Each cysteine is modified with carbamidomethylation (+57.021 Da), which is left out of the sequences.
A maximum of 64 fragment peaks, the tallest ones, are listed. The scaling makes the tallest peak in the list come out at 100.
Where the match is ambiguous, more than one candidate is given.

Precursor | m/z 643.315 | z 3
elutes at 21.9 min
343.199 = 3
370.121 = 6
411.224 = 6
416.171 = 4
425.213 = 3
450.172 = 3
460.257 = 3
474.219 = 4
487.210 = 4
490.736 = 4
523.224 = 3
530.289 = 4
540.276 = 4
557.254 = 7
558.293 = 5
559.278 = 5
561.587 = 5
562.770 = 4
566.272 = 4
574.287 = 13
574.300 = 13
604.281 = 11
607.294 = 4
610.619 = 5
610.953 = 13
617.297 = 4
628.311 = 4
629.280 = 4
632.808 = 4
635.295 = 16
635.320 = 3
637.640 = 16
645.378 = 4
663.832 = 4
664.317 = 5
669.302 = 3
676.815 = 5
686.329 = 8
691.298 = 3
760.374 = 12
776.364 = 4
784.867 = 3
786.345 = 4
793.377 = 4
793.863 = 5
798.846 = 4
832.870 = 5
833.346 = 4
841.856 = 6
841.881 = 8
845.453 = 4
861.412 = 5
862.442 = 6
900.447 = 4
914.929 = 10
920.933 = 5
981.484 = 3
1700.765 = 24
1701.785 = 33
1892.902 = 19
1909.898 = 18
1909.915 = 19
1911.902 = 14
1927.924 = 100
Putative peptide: VKDNTTGVDHTWNGVER
Estimated confidence: 99%
Close rivals: none close
Modifications: none | Molecular formula: C81H126N26O29 | Monoisotopic mass: 1926.9184 Da | Matched intensity: 45% | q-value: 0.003 | Precursor neutral mass: 1926.923 Da | Residues whose order the peaks leave open: N4-T5, G7-V8, D9-H10, G14-R17
Fragment assignments:
  460.257 y4
  574.300 y5
  760.374 y6
  861.412 y7
  557.254 y9^2+
  635.295 y11^2+
  793.377 y14^2+
  1700.765 y15
  914.929 y16^2+
  343.199 b3
  558.293 b5
  490.736 y8-H2O^2+
  676.815 y12-H2O^2+
  784.867 y14-NH3^2+
  841.881 y15-H2O^2+
  540.276 b5-H2O
  669.302 b12-NH3^2+
  637.640 precursor-NH3^3+
  1927.924 precursor

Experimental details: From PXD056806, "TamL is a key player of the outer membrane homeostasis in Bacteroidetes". The sample originates from Flavobacterium johnsoniae. Recorded for this sample: medium: CYE medium. Peptides were generated by digestion with trypsin. Run on timsTOF Pro.